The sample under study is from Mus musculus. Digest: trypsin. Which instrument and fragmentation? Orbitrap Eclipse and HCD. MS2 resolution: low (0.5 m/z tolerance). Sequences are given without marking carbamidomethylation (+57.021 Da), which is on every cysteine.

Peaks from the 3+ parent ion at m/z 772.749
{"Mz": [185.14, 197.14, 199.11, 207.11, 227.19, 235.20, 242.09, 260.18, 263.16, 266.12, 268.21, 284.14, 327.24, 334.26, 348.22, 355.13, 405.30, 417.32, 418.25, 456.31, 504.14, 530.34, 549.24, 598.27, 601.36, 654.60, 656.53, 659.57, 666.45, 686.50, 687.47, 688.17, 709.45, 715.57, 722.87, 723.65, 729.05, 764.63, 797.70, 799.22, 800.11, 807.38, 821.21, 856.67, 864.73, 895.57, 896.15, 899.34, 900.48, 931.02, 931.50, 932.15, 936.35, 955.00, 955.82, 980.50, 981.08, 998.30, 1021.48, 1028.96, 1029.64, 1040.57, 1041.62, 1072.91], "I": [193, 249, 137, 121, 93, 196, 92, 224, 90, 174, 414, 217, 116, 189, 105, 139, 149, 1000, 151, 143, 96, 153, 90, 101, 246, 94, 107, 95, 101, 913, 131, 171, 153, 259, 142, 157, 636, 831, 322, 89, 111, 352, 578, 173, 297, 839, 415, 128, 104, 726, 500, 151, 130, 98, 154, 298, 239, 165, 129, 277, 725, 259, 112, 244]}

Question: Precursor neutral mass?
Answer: The value is 2315.225 Da, the product of (m/z − 1.00728) and 3.

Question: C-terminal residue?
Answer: M, methionine.

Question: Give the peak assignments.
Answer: 263.16 (y2 +LM); 417.32 (y4 +PG); 530.34 (y5 +L); 764.63 (y7 +PH); 1021.48 (y9 +WA); 729.05 (y13^2+); 797.70 (y14^2+ +H); 895.57 (y16^2+ +PV); 931.02 (y17^2+ +A); 980.50 (y18^2+ +V); 686.50 (y19^3+ +P); 1072.91 (y20^2+ +S); 260.18 (b3 +TAS); 456.31 (b5 +PV); 418.25 (y4 isotope)

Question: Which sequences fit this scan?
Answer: TASPVAPVHPPIQWAPHLPGLM
Reliability: 0.99

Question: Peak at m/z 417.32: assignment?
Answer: m/z 417.32 is identified as y4, representing the last 4 residues (PGLM), charge 1+.